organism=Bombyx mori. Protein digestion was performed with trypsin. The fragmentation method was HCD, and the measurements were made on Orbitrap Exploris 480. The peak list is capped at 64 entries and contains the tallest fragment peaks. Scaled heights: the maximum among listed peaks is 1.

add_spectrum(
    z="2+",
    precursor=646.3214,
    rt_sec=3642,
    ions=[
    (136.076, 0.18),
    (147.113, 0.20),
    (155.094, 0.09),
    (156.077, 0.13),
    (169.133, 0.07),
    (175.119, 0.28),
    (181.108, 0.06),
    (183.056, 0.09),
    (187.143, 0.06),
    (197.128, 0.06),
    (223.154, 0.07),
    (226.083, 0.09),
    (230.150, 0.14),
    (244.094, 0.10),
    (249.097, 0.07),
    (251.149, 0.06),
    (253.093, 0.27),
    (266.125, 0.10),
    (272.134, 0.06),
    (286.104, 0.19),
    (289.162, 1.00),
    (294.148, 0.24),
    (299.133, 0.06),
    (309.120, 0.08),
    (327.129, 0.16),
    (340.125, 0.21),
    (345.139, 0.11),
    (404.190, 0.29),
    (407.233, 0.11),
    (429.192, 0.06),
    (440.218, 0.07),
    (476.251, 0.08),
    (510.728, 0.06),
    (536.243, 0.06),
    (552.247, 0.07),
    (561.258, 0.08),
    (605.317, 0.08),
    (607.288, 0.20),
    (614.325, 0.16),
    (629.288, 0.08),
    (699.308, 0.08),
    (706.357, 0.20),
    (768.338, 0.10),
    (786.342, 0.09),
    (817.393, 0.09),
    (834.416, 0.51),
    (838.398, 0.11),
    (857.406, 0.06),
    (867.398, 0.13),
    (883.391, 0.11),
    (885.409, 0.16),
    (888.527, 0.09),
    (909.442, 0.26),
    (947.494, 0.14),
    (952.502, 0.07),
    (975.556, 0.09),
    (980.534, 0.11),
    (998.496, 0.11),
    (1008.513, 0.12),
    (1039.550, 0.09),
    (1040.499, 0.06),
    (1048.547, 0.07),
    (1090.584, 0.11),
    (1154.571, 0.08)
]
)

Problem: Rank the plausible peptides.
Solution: ENTIQVMTAER
Estimated confidence: 99%

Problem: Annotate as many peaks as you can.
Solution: y1+ 175.119, y4+ 476.251, y5+ 607.288, y6+ 706.357, y7+ 834.416, y8+ 947.494, y9+ 1048.547, b2+ 244.094, b3+ 345.139, y7-NH3+ 817.393, b2-H2O+ 226.083, b3-H2O+ 327.129, b4-H2O+ 440.218

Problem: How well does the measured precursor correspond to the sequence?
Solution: The theoretical value, m/z 646.3192, yields a relative error of +3.4 ppm.

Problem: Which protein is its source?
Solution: Pre-mRNA polyadenylation factor Fip1 domain-containing protein (A0A8R2ANE5), residues 246 to 256 (not unique: other genes encoding it, 1).

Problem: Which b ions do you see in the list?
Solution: b2 and b3.